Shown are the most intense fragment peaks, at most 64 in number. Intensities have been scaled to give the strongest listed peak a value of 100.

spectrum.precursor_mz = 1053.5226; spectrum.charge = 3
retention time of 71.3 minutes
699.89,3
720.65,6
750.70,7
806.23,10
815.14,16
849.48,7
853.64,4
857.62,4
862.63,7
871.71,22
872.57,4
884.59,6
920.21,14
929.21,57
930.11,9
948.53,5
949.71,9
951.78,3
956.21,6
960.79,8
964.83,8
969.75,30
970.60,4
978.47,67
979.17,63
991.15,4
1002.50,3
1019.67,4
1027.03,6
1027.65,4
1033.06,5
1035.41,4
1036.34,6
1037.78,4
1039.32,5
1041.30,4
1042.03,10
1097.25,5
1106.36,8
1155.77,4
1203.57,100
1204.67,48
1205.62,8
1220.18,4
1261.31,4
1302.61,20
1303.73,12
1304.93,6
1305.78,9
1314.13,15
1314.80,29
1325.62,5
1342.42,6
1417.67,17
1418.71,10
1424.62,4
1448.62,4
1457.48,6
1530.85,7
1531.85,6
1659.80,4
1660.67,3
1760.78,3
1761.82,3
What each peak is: 699.89 [b14++], 806.23 [b16-H2O++ or b16-NH3++], 815.14 [b16++], 849.48 [y7], 871.71 [b17++], 929.21 [b18++], 948.53 [y8], 949.71 [y17++], 969.75 [b19-H2O++], 978.47 [b19++], 1027.03 [b20++], 1155.77 [b23++], 1203.57 [y11], 1204.67 [y11 iso1], 1220.18 [b24++], 1302.61 [y12], 1303.73 [y12 iso1], 1314.13 [y24++], 1417.67 [y13], 1418.71 [y13 iso1], 1530.85 [y14], 1531.85 [y14 iso1], 1659.80 [y15], 1660.67 [y15 iso1], 1760.78 [y16], 1761.82 [y16 iso1]
Peptide matches:
1. STGTGKPMEITGTHTEIDVPSAVEMITEAR (prob. 99%)
PTMs: none
Molecular formula: C132H220N36O49S2
Monoisotopic mass: 3157.5271 Da
Precursor mass error: +6.0 ppm
Share of listed intensity explained: 62%
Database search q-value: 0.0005
Residues whose order the peaks leave open: S1-K6, P7-T13, S21-A22, M25-R30

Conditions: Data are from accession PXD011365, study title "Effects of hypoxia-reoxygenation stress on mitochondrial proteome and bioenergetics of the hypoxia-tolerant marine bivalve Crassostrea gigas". Sample origin: Magallana gigas. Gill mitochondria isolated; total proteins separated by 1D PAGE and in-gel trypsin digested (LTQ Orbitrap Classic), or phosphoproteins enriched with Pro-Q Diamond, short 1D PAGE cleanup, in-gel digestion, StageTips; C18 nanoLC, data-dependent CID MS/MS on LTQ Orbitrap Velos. Sample details: material: gill mitochondria. Proteolytic enzyme: trypsin. Peptides were fragmented with CID. Fragment masses are of low resolution, good to about 0.5 m/z.